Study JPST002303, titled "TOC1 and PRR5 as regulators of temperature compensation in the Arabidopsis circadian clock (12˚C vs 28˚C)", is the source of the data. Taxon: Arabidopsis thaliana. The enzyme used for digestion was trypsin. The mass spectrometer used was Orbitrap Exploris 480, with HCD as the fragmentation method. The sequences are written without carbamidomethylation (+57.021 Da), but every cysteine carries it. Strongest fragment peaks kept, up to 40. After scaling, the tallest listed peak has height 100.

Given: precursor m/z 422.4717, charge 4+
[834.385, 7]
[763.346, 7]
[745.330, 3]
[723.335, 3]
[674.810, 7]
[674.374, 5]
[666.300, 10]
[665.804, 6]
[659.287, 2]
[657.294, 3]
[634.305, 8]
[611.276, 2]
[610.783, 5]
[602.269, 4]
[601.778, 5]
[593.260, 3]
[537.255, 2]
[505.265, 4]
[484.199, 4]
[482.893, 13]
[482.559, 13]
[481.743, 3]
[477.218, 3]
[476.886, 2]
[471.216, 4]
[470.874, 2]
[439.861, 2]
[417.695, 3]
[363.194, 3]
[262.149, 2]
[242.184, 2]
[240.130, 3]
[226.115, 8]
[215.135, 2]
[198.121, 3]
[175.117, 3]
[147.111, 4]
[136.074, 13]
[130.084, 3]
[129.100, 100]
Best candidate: LKPQEEKAEEDRSK
Confidence in the match: 99%
Formula: C70H119N21O27 | Calculated monoisotopic mass: 1685.8584 Da | Intensity explained: 76% | Neutral mass: 1685.858 Da | Residues whose order the peaks leave open: L1-K2, D11-S13
Fragment assignments:
mz,ion
147.111,y1
505.265,y4
634.305,y5
763.346,y6
834.385,y7
417.695,y7++
481.743,y8++
610.783,y10++
674.810,y11++
723.335,y12++
482.559,y12+++
242.184,b2
129.100,y1-H2O
130.084,y1-NH3
745.330,y6-H2O
537.255,y9-H2O++
601.778,y10-H2O++
602.269,y10-NH3++
665.804,y11-H2O++
666.300,y11-NH3++
484.199,int(PQEE)
482.893,y12+++ isotope